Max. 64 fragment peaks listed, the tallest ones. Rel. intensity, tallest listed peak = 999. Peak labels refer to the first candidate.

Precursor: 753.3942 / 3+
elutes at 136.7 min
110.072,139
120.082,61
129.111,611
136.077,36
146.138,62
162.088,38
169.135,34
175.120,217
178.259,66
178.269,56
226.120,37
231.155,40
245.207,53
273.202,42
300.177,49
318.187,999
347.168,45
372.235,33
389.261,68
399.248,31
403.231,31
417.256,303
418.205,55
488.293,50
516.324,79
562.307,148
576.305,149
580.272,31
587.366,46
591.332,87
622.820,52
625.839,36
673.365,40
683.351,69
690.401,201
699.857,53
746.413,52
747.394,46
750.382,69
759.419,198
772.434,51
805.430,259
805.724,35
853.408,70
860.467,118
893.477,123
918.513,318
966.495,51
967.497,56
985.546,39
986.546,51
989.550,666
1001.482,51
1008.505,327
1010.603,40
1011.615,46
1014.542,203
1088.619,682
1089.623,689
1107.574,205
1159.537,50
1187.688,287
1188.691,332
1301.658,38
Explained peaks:
immonium H 110.072
immonium F 120.082
y_1 175.120
y_3 403.231
b_10++ 576.305
y_10++ 622.820
b_11++ 625.839
b_12++ 683.351
y_12++ 699.857
y_6 746.413
p-H2O+++ 747.394
y_13++ 750.382
b_6 759.419
b_7 860.467
y_7 893.477
a_9 986.546
y_8 1008.505
b_9 1014.542
y_9 1107.574
y_11 1301.658
Sequence: RFNIIDTPGHVDFTIEVER (prob. 0.98)
Modified residues: none
Molecular formula: C101H156N28O31
Mass error: +5.2 ppm
Backbone bonds with an ion: 10 of 18
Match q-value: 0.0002
Protein match: Elongation factor G (fusA, Q2K9L9)
Position in protein: 81-99
Species: Rhizobium etli
Neutral mass: 2257.161 Da

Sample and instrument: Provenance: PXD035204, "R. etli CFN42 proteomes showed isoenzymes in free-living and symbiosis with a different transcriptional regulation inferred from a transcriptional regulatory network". Origin (species): Rhizobium etli CFN 42. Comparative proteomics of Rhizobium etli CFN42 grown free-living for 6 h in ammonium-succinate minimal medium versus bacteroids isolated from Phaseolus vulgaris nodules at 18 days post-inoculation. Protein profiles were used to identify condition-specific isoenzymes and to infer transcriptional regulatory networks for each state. Recorded for this sample: strain: CFN42; material: bacteroids from root nodules; setting: symbiosis with Phaseolus vulgaris; time: 18 days post-inoculation. Digestion enzyme: trypsin. Instrument = LTQ; fragmentation = HCD.